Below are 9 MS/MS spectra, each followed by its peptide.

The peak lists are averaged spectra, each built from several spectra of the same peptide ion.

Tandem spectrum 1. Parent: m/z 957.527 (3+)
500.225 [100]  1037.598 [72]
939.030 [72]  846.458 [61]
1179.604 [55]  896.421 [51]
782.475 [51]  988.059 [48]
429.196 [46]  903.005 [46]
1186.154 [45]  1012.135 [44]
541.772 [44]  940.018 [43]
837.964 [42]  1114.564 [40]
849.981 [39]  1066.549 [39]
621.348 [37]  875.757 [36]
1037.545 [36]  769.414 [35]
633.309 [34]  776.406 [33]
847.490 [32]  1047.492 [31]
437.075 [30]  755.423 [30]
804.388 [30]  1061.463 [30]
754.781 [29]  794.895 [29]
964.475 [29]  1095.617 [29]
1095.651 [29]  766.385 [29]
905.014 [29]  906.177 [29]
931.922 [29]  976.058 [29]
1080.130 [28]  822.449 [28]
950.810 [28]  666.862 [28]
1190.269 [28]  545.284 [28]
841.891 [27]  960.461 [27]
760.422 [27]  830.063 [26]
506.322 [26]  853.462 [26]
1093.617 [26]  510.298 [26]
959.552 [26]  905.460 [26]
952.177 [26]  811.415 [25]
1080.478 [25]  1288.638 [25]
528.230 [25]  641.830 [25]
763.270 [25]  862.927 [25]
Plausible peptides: {"DALEAPDALVALPSPAVFGPGTPPLVVTR": "90%"}
Interpreted peaks: 429.196: b4, 500.225: b5, 506.322: int. PPLVV, 510.298: y10-NH3++, 837.964: y17-NH3++, 846.458: y17++, 896.421: b9, 903.005: y18++, 988.059: y20++, 1080.130: y22++, 1093.617: y11, 1179.604: b12, 1186.154: y24++

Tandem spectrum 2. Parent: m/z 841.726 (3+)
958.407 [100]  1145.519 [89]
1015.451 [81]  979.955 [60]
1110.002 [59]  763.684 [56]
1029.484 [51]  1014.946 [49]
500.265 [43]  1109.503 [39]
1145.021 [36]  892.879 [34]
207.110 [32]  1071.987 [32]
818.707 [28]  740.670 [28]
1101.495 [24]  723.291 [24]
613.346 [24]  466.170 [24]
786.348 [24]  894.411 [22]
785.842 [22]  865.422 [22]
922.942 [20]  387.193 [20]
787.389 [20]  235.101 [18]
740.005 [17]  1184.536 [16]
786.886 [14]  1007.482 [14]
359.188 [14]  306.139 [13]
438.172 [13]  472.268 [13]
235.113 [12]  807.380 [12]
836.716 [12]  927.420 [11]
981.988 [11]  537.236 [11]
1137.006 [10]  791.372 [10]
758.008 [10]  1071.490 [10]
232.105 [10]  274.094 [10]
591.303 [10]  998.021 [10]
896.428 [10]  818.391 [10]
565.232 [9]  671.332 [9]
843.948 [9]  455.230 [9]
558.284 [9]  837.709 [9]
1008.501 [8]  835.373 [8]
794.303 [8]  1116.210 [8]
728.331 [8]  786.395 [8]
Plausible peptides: {"AYAC[+57.0215]VNDSAWHQLISHWLNTH": "99%"}
Interpreted peaks: 207.110: a2, 235.101: b2, 306.139: b3, 438.172: a4, 466.170: b4, 537.236: a5, 565.232: b5, 740.005: y18+++, 763.684: y19+++, 786.395: y12++, 786.886: y12++ iso1, 787.389: y12++ iso2, 794.303: b7, 807.380: y6, 865.422: y14++, 894.411: y7, 922.942: y15++, 927.420: b16++, 979.955: y16++, 1007.482: y8, 1008.501: y8 iso1, 1029.484: y17++, 1109.503: y18++, 1110.002: y18++ iso1, 1145.021: y19++, 1145.519: y19++ iso1, 1184.536: b20++

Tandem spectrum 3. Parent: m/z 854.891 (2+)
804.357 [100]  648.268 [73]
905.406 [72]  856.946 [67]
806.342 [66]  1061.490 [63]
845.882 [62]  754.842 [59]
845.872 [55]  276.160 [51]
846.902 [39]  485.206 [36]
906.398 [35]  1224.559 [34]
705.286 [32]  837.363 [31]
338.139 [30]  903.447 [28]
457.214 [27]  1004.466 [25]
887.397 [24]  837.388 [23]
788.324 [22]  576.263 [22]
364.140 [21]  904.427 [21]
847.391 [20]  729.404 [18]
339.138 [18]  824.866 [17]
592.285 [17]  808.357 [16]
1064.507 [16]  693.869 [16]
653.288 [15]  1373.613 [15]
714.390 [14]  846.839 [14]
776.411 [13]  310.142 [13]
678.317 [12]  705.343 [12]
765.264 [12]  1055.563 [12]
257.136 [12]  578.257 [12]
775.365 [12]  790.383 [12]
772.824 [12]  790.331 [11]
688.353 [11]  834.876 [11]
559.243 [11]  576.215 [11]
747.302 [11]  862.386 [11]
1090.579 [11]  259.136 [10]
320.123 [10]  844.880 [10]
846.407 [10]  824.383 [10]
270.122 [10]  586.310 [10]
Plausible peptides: {"AEHFYGTVPMAGGDTR": "99%"}
Interpreted peaks: 259.136: y2-NH3, 276.160: y2, 310.142: a3, 320.123: b3-H2O, 338.139: b3, 457.214: a4, 485.206: b4, 559.243: y6-NH3, 576.263: y6, 648.268: b5, 705.286: b6, 754.842: y14++, 788.324: b7-H2O, 804.357: y8, 806.342: b7, 845.882: parent-H2O++, 887.397: b8-H2O, 905.406: b8, 906.398: b8 iso1, 1004.466: y10, 1061.490: y11, 1224.559: y12

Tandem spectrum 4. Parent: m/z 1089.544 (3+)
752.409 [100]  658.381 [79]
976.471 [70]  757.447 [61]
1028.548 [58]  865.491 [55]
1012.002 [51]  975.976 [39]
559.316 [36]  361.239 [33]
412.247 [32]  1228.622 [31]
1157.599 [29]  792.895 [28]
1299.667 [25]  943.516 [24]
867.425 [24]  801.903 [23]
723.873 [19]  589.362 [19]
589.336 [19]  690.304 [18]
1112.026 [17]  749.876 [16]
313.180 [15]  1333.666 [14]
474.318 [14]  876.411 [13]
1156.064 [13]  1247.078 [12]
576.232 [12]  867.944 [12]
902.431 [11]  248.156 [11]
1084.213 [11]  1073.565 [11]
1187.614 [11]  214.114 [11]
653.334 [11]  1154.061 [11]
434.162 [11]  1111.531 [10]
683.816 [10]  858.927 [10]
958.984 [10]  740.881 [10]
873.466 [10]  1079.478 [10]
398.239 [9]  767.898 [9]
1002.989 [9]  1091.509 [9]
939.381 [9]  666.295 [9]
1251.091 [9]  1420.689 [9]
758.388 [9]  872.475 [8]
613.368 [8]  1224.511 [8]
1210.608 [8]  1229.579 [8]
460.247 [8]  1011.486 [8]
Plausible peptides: {"AAAVVFVVDAQDFLSSM[+15.9949]Q[+0.9840]AAAEYLYDILTK": "95%"}
Interpreted peaks: 214.114: b3, 248.156: y2, 313.180: b4, 361.239: y3, 412.247: b5, 474.318: y4, 559.316: b6, 589.362: y5, 658.381: b7, 752.409: y6, 757.447: b8, 865.491: y7, 867.425: y15++, 872.475: b9, 902.431: y16-NH3++, 943.516: b10, 1028.548: y8, 1157.599: y9, 1210.608: y10-H2O, 1228.622: y10, 1247.078: y22-NH3++, 1299.667: y11, 1333.666: b13

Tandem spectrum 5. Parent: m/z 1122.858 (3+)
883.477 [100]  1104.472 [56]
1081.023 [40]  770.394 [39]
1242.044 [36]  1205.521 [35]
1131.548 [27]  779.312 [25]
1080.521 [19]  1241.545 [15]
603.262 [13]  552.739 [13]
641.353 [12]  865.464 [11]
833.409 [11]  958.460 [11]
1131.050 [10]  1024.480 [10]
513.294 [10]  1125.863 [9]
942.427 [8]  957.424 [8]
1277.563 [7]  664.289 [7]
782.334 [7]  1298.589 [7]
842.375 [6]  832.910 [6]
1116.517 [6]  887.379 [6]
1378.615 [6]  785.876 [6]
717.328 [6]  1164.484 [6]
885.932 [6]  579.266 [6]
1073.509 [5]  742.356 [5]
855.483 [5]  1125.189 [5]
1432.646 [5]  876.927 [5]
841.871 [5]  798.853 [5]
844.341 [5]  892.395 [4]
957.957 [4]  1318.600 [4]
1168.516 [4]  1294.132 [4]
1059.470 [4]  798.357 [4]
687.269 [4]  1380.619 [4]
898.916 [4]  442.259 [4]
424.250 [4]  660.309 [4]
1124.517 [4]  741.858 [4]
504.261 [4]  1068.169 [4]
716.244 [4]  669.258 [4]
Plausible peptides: {"AVLSAAQ[+0.9840]ELPGDC[+57.0215]GLSLSYN[+0.9840]ITPDIDC[+57.0215]DKIE": "99%"}
Interpreted peaks: 424.250: b5-H2O, 442.259: b5, 504.261: y4, 513.294: b6, 552.739: y9++, 603.262: y10++, 664.289: y5, 716.244: int. PDIDC[+57.0215]D, 717.328: y12++, 779.312: y6, 798.853: y13++, 842.375: y14++, 892.395: y7, 898.916: y15++, 942.427: y16++, 1104.472: y9, 1205.521: y10, 1242.044: y22++, 1298.589: y23++, 1318.600: y11

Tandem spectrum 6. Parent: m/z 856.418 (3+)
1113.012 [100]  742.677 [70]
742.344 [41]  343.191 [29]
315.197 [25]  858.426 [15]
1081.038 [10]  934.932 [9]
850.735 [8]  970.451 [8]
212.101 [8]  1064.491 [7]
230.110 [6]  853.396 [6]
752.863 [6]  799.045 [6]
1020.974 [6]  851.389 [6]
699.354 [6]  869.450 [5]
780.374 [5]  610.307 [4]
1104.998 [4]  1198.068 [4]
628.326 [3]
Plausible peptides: {"ATGLPSTAYNSPSWQHNQGGLPQR": "90%"}
Interpreted peaks: 212.101: b3-H2O, 230.110: b3, 315.197: a4, 343.191: b4, 610.307: b7-H2O, 628.326: b7, 699.354: b8, 752.863: y13++, 799.045: y22+++, 850.735: parent-NH3+++, 853.396: y15++, 869.450: y8, 934.932: y16++, 970.451: y17++, 1020.974: y18++, 1064.491: y19++, 1113.012: y20++, 1198.068: y22++

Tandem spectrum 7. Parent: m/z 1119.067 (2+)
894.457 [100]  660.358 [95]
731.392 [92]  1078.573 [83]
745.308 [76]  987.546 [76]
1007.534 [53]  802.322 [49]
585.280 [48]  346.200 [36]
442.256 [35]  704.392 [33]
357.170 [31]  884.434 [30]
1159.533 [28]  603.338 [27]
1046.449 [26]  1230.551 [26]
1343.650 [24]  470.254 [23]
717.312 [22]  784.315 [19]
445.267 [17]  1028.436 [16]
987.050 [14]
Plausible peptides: {"AGLDLDC[+57.0215]GPFLALYAGSAVAAGK": "99%"}
Interpreted peaks: 346.200: y4, 357.170: b4, 442.256: a5, 445.267: y5, 470.254: b5, 585.280: b6, 603.338: y7, 660.358: y8, 717.312: a7, 731.392: y9, 745.308: b7, 784.315: b8-H2O, 802.322: b8, 884.434: y18++, 894.457: y10, 1007.534: y11, 1028.436: b10-H2O, 1046.449: b10, 1078.573: y12, 1159.533: b11, 1230.551: b12, 1343.650: b13

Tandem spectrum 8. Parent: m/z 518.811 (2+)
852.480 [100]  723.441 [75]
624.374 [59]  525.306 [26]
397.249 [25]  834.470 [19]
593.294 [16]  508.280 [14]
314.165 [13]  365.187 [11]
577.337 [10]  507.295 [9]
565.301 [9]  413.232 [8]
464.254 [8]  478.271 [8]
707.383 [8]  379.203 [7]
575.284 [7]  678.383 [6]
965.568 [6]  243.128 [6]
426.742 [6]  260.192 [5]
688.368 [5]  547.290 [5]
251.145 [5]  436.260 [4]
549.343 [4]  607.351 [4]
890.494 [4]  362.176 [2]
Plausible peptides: {"ALEVVQHLK": "99%"}
Interpreted peaks: 243.128: int. LE, 251.145: int. HL, 260.192: y2, 314.165: b3, 365.187: int. VQH, 379.203: int. QHL, 397.249: y3, 413.232: b4, 426.742: y7++, 464.254: int. VVQH, 478.271: int. VQHL, 507.295: y4-H2O, 508.280: y4-NH3, 525.306: y4, 607.351: y5-NH3, 624.374: y5, 723.441: y6, 834.470: y7-H2O, 852.480: y7, 890.494: b8, 965.568: y8

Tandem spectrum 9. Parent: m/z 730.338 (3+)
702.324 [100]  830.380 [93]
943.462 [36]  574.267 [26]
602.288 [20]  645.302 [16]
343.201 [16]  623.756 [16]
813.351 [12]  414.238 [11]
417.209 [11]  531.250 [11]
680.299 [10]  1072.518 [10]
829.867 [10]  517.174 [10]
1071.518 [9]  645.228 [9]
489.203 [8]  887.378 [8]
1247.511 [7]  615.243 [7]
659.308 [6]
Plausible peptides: {"AIMTNAGGC[+57.0215]NQQLQGAC[+57.0215]APAR": "99%"}
Interpreted peaks: 343.201: y3, 414.238: y4, 417.209: b4, 531.250: b5, 574.267: y5, 602.288: b6, 645.302: y6, 659.308: b7, 702.324: y7, 813.351: y8-NH3, 829.867: y16++, 830.380: y8, 943.462: y9, 1071.518: y10, 1072.518: y10 iso1

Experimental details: The biological source of the sample is Zea mays. Ions fragmented via CID.